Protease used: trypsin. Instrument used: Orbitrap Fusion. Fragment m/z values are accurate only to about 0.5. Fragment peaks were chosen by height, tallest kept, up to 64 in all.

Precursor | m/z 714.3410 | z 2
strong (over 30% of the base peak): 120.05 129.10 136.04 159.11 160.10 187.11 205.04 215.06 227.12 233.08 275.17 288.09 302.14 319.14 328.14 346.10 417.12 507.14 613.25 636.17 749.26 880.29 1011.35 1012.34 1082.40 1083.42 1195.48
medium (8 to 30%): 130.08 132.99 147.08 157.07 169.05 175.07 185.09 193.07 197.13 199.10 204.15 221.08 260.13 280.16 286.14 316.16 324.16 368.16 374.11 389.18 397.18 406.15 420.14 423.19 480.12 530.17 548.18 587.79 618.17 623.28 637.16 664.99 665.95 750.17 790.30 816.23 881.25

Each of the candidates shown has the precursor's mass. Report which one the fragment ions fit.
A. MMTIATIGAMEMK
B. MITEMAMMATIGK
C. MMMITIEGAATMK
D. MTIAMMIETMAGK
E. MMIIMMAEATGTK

Result: D, MTIAMMIETMAGK.

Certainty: almost certain, 99%
Annotation:
- y1-H2O, 129.10
- y1, 147.08
- y2, 204.15
- a2, 205.04
- b2-H2O, 215.06
- b2, 233.08
- y3, 275.17
- b3-H2O, 328.14
- b3, 346.10
- a4 or y4-NH3, 389.18
- y4, 406.15
- b4, 417.12
- y5, 507.14
- b5-H2O, 530.17
- b5, 548.18
- y6-H2O, 618.17
- y6, 636.17
- y6 iso1, 637.16
- y7, 749.26
- y7 iso1, 750.17
- y8, 880.29
- y8 iso1, 881.25
- y9, 1011.35
- y9 iso1, 1012.34
- y10, 1082.40
- y10 iso1, 1083.42
- y11, 1195.48